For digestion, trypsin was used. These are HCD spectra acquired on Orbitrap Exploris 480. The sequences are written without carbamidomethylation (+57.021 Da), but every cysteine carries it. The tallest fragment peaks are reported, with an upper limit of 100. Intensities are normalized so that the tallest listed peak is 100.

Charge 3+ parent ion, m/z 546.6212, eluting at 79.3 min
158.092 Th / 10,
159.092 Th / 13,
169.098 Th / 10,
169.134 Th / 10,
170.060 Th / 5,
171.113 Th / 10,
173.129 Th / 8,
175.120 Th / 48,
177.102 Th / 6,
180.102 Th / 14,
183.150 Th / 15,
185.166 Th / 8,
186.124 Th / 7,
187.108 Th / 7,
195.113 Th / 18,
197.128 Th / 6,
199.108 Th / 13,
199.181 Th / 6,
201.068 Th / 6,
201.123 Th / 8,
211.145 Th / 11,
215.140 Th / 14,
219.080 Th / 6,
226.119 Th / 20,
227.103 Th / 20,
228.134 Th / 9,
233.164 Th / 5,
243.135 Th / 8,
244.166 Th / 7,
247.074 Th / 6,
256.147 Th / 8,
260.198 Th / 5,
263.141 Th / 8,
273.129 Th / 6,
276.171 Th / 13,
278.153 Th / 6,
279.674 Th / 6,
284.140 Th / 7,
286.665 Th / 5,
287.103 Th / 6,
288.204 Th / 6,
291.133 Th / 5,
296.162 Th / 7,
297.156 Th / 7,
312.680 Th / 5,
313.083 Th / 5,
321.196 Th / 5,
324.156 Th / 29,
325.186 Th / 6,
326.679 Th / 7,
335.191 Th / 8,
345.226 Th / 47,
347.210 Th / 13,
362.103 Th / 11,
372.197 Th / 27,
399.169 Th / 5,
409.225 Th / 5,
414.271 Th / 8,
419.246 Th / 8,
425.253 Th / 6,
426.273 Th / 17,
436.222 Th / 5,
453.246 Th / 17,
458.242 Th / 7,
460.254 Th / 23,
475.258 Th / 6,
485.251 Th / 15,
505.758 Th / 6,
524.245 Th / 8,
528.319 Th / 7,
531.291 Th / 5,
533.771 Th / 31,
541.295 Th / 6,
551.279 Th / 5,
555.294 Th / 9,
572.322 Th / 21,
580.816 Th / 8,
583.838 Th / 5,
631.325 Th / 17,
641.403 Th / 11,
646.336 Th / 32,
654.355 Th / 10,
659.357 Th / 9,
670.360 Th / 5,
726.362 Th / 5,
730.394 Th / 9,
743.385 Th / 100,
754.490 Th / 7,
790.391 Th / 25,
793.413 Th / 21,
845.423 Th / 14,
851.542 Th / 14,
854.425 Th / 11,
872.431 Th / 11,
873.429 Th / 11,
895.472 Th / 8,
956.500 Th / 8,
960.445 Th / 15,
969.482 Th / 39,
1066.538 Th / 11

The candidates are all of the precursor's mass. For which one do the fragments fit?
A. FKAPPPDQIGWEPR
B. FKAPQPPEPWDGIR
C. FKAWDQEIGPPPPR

The peptide is FKAPQPPEPWDGIR (B).

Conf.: 0.99
Ion assignments: 743.39: y6+ | 175.12: y1+ | 345.23: y3+ | 969.48: y8+ | 646.34: y5+ | 533.77: y9++ | 324.16: internal PPE | 372.20: y6++ | 460.25: y4+ | 572.32: b5+ | 226.12: internal PQ | 227.10: internal PE | 195.11: internal PP | 485.25: y8++ | 276.17: b2+ | 347.21: b3+ | 199.11: internal PE-CO | 159.09: immonium W | 873.43: y7+ iso1 | 854.43: y7-H2O+ | 1066.54: y9+ | 872.43: y7+ | 158.09: y1-NH3+ | 171.11: internal GI | 169.10: internal AP | 555.29: b5-NH3+ | 895.47: b8+ | 335.19: b6++ | 256.15: internal PW-CO | 297.16: internal APQ | 326.68: b6-NH3++ | 284.14: internal PW | 425.25: internal KAPQ | 288.20: y2+ | 278.15: b5-NH3++ | 286.67: b5++ | 726.36: y6-NH3+ | 399.17: internal PWD